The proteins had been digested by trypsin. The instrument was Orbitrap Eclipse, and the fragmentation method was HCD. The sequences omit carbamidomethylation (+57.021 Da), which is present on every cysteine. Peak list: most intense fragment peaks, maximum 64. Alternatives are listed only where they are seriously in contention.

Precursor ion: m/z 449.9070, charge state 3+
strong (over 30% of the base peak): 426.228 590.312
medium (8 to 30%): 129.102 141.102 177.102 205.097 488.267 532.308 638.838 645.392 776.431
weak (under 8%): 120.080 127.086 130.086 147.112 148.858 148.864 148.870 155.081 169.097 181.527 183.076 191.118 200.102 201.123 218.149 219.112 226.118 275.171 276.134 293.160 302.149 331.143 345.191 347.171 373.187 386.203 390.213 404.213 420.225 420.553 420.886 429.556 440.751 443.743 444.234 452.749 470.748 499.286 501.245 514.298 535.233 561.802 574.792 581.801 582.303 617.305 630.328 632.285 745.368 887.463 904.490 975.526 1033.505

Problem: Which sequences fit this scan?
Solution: APGFAQMLKEGAK
Conf.: firm

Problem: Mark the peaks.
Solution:
y12 3+	426.228
y11 2+	590.312
y12 2+	638.838
a2	141.102
y7	776.431
y5	532.308
int GF-CO	177.102
y1-H2O	129.102
y9 2+	488.267
y6	645.392
int GF	205.097
b2	169.097
y4	404.213
y1	147.112
y10 2+	561.802
F immonium	120.080
y9	975.526
int PG	155.081
int PGFAQ	501.245
b4	373.187
y3	275.171
y4-H2O	386.203
y8	904.490
y1-NH3	130.086
int PGF	302.149
parent-NH3 3+	444.234
int AQ	200.102
y8-NH3	887.463
int PGFAQM	632.285
int GFA	276.134
y12-NH3 2+	630.328
a4	345.191
y11-NH3 2+ 13C	582.303
y8-H2O 2+	443.743
y8 2+	452.749
y11-NH3 2+	581.801
int AQM	331.143
b3	226.118
y2	218.149
int PG-CO	127.086
int FA-CO	191.118
y5-H2O	514.298
y2-NH3	201.123
int FAQ	347.171
int FA	219.112